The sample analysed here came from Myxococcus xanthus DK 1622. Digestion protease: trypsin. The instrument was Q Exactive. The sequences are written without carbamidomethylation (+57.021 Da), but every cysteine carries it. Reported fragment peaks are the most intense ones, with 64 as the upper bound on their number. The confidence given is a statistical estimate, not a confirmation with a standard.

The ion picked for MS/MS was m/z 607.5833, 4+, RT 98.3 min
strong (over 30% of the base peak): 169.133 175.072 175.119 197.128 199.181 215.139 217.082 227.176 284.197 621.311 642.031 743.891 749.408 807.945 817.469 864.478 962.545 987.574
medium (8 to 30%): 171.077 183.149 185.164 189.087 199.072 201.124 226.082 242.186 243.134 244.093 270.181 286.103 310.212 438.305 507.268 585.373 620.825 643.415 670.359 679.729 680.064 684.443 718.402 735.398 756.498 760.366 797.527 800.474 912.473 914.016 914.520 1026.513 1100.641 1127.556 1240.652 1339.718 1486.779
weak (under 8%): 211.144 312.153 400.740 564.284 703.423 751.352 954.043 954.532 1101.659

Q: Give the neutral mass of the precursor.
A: Subtract 1.00728 from the m/z and multiply the result by 4: 2426.304 Da.

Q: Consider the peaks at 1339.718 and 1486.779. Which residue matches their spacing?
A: The difference is 147.061, which corresponds to phenylalanine (F), residue mass 147.068.

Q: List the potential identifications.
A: SSSELPVLKFVLTNYKNFNAR, probability 0.99

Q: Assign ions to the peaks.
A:
* 169.133 = internal PV-CO
* 175.072 = b2
* 175.119 = y1
* 183.149 = internal LP-CO
* 189.087 = internal SE-CO
* 197.128 = internal PV
* 199.072 = internal SE-H2O
* 211.144 = internal LP
* 215.139 = internal LT
* 217.082 = internal SE
* 242.186 = internal LK
* 243.134 = internal EL
* 244.093 = b3-H2O
* 310.212 = internal LPV
* 438.305 = internal PVLK
* 507.268 = y4
* 564.284 = y9 2+
* 585.373 = internal PVLKF
* 620.825 = y10 2+
* 621.311 = y5
* 642.031 = y16 3+
* 670.359 = y11 2+
* 679.729 = y17 3+
* 680.064 = y17 3+ iso1
* 684.443 = internal PVLKFV
* 743.891 = y12 2+
* 749.408 = y6
* 807.945 = y13 2+
* 864.478 = y14 2+
* 912.473 = y7
* 914.016 = y15 2+
* 914.520 = y15 2+ iso1
* 954.043 = y16-NH3 2+
* 962.545 = y16 2+
* 1026.513 = y8
* 1127.556 = y9
* 1240.652 = y10
* 1339.718 = y11
* 1486.779 = y12
Another precursor seems to contribute: ILGLVESLLEK, 2+, precursor 607.38. Ions: b2 227.176, b3 284.197, y6 718.402, y7 817.469, y9 987.574